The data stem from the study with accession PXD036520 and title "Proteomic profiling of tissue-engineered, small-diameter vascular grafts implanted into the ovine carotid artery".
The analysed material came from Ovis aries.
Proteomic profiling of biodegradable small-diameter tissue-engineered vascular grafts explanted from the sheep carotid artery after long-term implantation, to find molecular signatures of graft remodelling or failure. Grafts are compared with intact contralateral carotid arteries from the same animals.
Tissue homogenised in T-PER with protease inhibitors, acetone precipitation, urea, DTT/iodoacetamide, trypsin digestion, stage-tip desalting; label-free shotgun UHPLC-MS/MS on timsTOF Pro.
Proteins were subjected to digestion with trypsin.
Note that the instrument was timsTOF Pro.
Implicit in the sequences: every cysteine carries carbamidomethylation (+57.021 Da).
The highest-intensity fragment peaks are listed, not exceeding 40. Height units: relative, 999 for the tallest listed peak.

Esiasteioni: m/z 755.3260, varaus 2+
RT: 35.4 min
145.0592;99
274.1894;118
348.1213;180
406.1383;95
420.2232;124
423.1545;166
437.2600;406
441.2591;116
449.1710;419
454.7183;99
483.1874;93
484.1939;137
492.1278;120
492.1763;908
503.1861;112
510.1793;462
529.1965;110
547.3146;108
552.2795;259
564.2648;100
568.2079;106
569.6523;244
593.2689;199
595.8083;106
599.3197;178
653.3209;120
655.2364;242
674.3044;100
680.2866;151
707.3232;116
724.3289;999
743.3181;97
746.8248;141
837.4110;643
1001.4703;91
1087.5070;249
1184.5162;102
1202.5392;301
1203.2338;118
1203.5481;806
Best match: [Carbamyl]-TYDSYLGDDYVR
ID confidence: fairly confident
Mods: carbamylation on the N-terminus
Precursor error: -3.0 ppm
Intensity explained: 54%
Bonds covered: 8 of 11
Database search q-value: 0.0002
Residues whose order the peaks leave open: G7-D8, D9-Y10, V11-R12
Fragment matches: 274.1894 -> y2, 552.2795 -> y4, 724.3289 -> y6, 837.4110 -> y7, 1087.5070 -> y9, 1202.5392 -> y10, 145.0592 -> b1, 423.1545 -> b3, 510.1793 -> b4, 420.2232 -> y3-NH3, 1184.5162 -> y10-H2O, 674.3044 -> y11-H2O 2+, 492.1763 -> b4-H2O, 655.2364 -> b5-H2O, 746.8248 -> p-NH3 2+, 529.1965 -> int. YDSY